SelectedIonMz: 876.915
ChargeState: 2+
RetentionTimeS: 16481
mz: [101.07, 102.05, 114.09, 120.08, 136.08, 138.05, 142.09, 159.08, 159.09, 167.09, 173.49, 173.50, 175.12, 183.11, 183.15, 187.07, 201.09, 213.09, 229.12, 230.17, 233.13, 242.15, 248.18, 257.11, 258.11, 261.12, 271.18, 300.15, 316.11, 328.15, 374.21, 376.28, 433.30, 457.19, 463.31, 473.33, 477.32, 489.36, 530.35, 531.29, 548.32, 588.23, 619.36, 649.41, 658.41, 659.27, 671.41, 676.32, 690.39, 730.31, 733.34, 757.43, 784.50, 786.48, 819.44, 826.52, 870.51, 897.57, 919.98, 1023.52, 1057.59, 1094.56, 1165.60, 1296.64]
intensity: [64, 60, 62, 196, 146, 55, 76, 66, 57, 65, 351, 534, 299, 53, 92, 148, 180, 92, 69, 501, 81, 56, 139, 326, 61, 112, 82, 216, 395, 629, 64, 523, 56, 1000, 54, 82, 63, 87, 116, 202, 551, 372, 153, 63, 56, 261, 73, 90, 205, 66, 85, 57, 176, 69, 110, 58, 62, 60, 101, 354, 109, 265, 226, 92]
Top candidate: (+42.01)-VDAEMAAFGEAAPYLR - very high
Formula: C78H117N19O25S | Intensity explained: 63% | Bond coverage: 12 of 15 | Order not shown by the fragments: F8-G9, P13-L15
Labelled peaks:
mz,ion
102.05,Imm-E
114.09,a1
120.08,Imm-F
136.08,Imm-Y
142.09,b1
159.08,int. DA-CO
175.12,y1
187.07,int. DA
201.09,int. AE
229.12,a2
233.13,int. PY-CO
257.11,b2
258.11,int. GEA
261.12,int. PY
271.18,y2-NH3
300.15,a3
316.11,int. DAE
328.15,b3
374.21,int. PYL
457.19,b4
531.29,y4-NH3
548.32,y4
588.23,b5
619.36,y5
659.27,b6
690.39,y6
730.31,b7
819.44,y7
1023.52,y9
1094.56,y10
1165.60,y11
1296.64,y12

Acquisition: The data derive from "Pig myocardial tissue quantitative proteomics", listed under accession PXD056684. The sample comes from Sus scrofa domesticus. Conditions of this sample: strain: Large White; material: myocardial tissue. Cleavage enzyme: trypsin. The instrument in this experiment was Orbitrap Fusion; ions were fragmented by HCD.